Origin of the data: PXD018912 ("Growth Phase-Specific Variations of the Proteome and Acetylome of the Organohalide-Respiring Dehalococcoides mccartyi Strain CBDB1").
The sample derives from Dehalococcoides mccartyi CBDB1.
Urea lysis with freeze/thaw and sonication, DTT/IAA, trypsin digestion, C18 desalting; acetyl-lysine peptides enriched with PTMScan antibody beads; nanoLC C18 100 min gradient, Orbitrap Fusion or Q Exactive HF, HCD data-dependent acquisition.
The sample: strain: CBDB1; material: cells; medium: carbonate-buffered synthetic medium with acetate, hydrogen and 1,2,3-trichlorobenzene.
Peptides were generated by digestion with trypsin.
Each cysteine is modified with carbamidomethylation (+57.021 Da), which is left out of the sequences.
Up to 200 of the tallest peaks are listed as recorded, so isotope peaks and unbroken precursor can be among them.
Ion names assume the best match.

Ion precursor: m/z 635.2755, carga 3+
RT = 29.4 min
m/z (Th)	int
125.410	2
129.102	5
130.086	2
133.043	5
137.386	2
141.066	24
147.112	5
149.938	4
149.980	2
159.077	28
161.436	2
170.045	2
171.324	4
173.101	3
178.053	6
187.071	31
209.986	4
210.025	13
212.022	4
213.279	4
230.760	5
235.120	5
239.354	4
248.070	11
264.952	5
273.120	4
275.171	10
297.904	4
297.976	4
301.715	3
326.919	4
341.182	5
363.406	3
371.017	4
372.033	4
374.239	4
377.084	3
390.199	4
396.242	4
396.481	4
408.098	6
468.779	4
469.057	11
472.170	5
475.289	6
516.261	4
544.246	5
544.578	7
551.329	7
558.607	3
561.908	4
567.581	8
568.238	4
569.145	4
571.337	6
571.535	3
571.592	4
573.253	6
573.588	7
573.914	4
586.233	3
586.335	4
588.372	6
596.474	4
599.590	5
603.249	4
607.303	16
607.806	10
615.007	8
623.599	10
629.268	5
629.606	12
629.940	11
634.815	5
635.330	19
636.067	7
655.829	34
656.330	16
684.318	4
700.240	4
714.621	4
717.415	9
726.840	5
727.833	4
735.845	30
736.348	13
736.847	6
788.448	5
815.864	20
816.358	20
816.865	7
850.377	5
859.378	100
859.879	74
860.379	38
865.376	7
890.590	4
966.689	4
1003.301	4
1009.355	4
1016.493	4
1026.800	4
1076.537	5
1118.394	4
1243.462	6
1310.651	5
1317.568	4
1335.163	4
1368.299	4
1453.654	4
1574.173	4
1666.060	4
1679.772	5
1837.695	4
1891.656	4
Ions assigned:
147.112 y1 +K
275.171 y2 +Q
374.239 y3 +V
475.289 y4 +T
588.372 y5 +I
717.415 y6 +E
788.448 y7 +A
1076.537 y9 +CQ
607.303 y10 2+ +H
1310.651 y11 +P
655.829 y11 2+
735.845 y12 2+ +C
815.864 y13 2+ +C
544.246 y13 3+
859.378 y14 2+ +S
573.253 y14 3+
187.071 b2 +GE
129.102 y1-H2O
130.086 y1-NH3
571.337 y5-NH3
1453.654 y12-NH3
726.840 y12-H2O 2+
850.377 y14-H2O 2+
159.077 a2
629.268 precursor-H2O 3+
629.606 precursor-NH3 3+
235.120 internal PH
248.070 internal SC
408.098 internal SCC
133.043 immonium C(cam)
544.578 y13 3+ isotope
573.588 y14 3+ isotope
607.806 y10 2+ isotope
629.940 precursor-NH3 3+ isotope
656.330 y11 2+ isotope
736.348 y12 2+ isotope
736.847 y12 2+ 2nd isotope
859.879 y14 2+ isotope
860.379 y14 2+ 2nd isotope
Top candidate: GESCCPHCQAEITVQK
Conf.: very strong, 99%
Molecular formula: C75H122N24O28S3 | Precursor mass error: +1.3 ppm | Taxon: Dehalococcoides mccartyi | Observed mass: 1902.805 Da | Residues the ladder does not order: G1-E2, C8-Q9